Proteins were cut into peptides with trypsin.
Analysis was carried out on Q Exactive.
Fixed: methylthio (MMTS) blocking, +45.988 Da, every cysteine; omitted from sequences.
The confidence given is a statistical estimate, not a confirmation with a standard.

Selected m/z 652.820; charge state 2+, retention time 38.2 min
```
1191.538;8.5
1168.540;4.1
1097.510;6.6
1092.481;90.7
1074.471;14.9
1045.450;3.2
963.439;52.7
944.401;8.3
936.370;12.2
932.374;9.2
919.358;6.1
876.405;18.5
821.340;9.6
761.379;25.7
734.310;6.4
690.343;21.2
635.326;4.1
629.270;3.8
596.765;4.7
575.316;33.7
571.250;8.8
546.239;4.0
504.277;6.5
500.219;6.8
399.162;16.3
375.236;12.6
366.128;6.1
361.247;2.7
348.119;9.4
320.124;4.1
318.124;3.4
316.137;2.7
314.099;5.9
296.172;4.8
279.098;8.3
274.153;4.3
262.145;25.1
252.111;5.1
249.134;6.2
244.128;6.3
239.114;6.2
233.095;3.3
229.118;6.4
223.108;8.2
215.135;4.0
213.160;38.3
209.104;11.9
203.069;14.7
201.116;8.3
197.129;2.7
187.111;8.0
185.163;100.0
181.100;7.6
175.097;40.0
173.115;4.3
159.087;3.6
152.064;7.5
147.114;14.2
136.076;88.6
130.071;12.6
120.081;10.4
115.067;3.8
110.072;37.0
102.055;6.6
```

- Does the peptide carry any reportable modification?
  None to report.

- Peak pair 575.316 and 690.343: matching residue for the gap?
  Observed difference: 115.027. Matching residue: aspartate (D). Residue mass: 115.027.

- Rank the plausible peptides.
  LVESDADAETVR
Estimated probability: 0.99

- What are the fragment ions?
  102.055	Imm-E
185.163	a2
213.160	b2
229.118	VE internal
375.236	y3
504.277	y4
575.316	y5
690.343	y6
761.379	y7
876.405	y8
963.439	y9
1074.471	y10-18
1092.481	y10

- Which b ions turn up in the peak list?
  b2.

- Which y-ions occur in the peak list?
  y3, y4, y5, y6, y7, y8, y9 and y10.

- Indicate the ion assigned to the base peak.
  The ion a2 gives the peak at m/z 185.163; it corresponds to the first 2 residues (LV), charge 1+, minus CO.